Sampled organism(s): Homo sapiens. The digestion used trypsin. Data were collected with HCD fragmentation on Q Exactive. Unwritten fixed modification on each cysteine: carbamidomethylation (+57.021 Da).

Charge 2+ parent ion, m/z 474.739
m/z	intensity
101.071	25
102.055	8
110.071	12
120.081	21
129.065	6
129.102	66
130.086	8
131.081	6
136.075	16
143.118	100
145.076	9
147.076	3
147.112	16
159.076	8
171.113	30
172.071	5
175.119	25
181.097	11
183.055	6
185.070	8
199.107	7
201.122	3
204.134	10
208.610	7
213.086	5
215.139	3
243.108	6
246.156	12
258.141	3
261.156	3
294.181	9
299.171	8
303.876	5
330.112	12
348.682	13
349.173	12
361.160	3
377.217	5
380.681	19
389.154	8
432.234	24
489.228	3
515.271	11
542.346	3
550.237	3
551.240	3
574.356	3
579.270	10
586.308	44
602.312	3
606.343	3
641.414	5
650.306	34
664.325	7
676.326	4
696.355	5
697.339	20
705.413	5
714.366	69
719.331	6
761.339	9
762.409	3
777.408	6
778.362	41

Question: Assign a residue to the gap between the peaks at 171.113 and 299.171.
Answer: Measured gap 128.058 versus residue mass 128.059: a match to glutamine (Q).

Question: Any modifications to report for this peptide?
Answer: Yes: oxidation on M5.

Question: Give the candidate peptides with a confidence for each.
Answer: AVQAM(+15.99)WAR - almost certain, 99%

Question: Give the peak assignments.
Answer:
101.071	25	imm. Q
102.055	8	?
110.071	12	?
120.081	21	?
129.065	6	?
129.102	66	?
130.086	8	?
131.081	6	?
136.075	16	?
143.118	100	a2
145.076	9	?
147.076	3	?
147.112	16	?
159.076	8	?
171.113	30	b2
172.071	5	?
175.119	25	y1
181.097	11	?
183.055	6	?
185.070	8	?
199.107	7	?
201.122	3	?
204.134	10	?
208.610	7	?
213.086	5	?
215.139	3	?
243.108	6	?
246.156	12	y2
258.141	3	?
261.156	3	?
294.181	9	?
299.171	8	b3
303.876	5	?
330.112	12	?
348.682	13	?
349.173	12	?
361.160	3	?
377.217	5	?
380.681	19	?
389.154	8	?
432.234	24	y3
489.228	3	?
515.271	11	y4-CH4SO
542.346	3	?
550.237	3	?
551.240	3	?
574.356	3	?
579.270	10	y4
586.308	44	y5-CH4SO
602.312	3	?
606.343	3	?
641.414	5	?
650.306	34	y5
664.325	7	?
676.326	4	?
696.355	5	?
697.339	20	?
705.413	5	?
714.366	69	y6-CH4SO
719.331	6	?
761.339	9	y6-NH3
762.409	3	?
777.408	6	?
778.362	41	y6